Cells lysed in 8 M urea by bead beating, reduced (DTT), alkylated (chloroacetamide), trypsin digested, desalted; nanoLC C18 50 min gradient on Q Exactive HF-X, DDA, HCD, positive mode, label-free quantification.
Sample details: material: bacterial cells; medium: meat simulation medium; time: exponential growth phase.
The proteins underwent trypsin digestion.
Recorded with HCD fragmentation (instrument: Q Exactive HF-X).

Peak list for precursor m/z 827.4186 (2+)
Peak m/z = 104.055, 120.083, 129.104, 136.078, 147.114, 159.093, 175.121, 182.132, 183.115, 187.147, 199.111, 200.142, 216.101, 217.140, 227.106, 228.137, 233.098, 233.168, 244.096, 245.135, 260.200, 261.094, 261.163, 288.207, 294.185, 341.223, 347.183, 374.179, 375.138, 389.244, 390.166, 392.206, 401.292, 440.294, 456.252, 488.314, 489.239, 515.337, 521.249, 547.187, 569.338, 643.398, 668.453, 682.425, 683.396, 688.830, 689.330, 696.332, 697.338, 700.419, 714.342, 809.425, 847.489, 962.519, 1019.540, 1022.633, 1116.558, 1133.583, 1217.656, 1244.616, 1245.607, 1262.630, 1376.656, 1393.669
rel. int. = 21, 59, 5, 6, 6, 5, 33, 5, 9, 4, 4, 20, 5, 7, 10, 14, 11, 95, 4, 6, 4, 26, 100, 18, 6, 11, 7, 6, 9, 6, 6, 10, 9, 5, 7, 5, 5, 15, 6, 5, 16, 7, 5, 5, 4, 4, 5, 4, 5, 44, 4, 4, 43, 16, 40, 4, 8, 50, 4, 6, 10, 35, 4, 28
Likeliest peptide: FLMENGDFGQNLIR, confident
Elemental formula: C73H112N20O22S
Calculated mass: 1652.7981 Da
Explained intensity: 84%
Bonds covered: 12 of 13
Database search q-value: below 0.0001
Residues the ladder does not order: F1-L2
Peak labels: 104.055 -> imm M, 120.083 -> imm F, 175.121 -> y1, 200.142 -> internal NL-CO, 216.101 -> internal EN-CO, 217.140 -> internal LM-CO, 228.137 -> internal NL, 233.098 -> internal ME-CO, 233.168 -> a2, 244.096 -> internal EN, 245.135 -> internal LM, 261.094 -> internal ME, 261.163 -> b2, 288.207 -> y2, 341.223 -> internal NLI, 374.179 -> internal LME, 375.138 -> internal MEN, 392.206 -> b3, 401.292 -> y3, 515.337 -> y4, 521.249 -> b4, 643.398 -> y5, 683.396 -> y6-NH3, 688.830 -> y12-NH3^2, 689.330 -> y12-NH3^2 isotope, 697.338 -> y12^2, 700.419 -> y6, 847.489 -> y7, 962.519 -> y8, 1019.540 -> y9, 1116.558 -> y10-NH3, 1133.583 -> y10, 1244.616 -> y11-H2O, 1245.607 -> y11-NH3, 1262.630 -> y11, 1376.656 -> y12-NH3, 1393.669 -> y12